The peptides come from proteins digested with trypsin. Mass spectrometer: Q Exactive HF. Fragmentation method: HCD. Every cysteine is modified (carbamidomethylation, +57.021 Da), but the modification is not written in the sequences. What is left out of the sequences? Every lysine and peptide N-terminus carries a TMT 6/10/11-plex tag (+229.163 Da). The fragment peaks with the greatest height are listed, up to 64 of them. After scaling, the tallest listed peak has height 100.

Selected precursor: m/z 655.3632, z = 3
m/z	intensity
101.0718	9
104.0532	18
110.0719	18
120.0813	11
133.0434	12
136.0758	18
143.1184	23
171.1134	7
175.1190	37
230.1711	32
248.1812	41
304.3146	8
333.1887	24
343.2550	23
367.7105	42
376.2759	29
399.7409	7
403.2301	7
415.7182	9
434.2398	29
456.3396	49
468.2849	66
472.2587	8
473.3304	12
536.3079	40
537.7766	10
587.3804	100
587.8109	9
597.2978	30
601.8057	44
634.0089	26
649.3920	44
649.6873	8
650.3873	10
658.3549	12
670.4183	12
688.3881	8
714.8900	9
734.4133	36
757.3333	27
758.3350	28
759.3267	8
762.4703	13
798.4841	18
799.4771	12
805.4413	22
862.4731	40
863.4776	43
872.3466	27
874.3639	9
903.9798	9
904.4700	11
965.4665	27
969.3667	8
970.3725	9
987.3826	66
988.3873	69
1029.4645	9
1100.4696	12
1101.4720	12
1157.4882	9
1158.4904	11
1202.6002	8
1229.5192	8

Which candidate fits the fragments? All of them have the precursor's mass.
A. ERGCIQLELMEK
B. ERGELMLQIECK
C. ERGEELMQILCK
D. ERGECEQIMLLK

ERGEELMQILCK, listed as C.

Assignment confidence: 0.99
Assigned peaks:
| m/z | ion |
|---|---|
| 376.2759 | y1 |
| 536.3079 | y2 |
| 649.3920 | y3 |
| 762.4703 | y4 |
| 415.7182 | b5(2+) |
| 472.2587 | b6(2+) |
| 537.7766 | b7(2+) |
| 1202.6002 | b8 |
| 601.8057 | b8(2+) |
| 658.3549 | b9(2+) |
| 714.8900 | b10(2+) |
| 649.6873 | precursor-17(3+) |
| 101.0718 | imm. Q |
| 104.0532 | imm. M |
| 133.0434 | imm. C(cam) |
| 230.1711 | tag ion |